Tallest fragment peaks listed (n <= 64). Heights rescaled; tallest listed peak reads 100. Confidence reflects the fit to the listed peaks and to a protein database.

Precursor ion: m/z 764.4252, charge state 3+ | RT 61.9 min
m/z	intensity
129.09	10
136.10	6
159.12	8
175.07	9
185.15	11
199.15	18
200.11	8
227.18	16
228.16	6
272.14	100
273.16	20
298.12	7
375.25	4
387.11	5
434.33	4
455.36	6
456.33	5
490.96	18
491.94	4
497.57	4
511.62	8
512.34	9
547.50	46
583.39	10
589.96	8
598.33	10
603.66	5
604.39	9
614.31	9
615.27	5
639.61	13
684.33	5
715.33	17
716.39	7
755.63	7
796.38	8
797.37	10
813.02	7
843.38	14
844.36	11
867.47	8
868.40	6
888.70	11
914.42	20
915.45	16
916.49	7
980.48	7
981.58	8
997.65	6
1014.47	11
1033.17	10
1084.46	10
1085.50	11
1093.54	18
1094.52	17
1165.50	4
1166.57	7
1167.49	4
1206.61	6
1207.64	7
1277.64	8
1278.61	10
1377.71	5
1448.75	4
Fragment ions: 175.07 [y(1)+ +R]; 272.14 [y(2)+ +P]; 387.11 [y(3)+ +D]; 844.36 [y(7)+]; 915.45 [y(8)+ +A]; 1014.47 [y(9)+ +V]; 1085.50 [y(10)+ +A]; 997.65 [y(18)++]; 1033.17 [y(19)++ +A]; 227.18 [b(2)+ +LL]; 298.12 [b(3)+ +A]; 797.37 [b(7)+]; 1093.54 [b(10)+ +PQA]; 547.50 [b(10)++]; 1206.61 [b(11)+ +I]; 603.66 [b(11)++]; 1277.64 [b(12)+ +A]; 639.61 [b(12)++]; 796.38 [y(15)-H2O++]; 715.33 [b(14)-H2O++]; 199.15 [a(2)+]; 916.49 [y(8)+ isotope]
Peptide matches: {"LLAIDRDPQAIAVAKTIDDPR": "99%"}
Monoisotopic mass: 2290.2645 Da
Mass error: -4.7 ppm
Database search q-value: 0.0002
Neutral mass: 2290.254 Da
Order not fixed by the main ion series: I4-D7, P8-A10, K15-D18

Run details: Proteins were proteolysed with trypsin. Fragmentation: HCD; instrument: Orbitrap Fusion. Fragment m/z values are accurate only to about 0.5.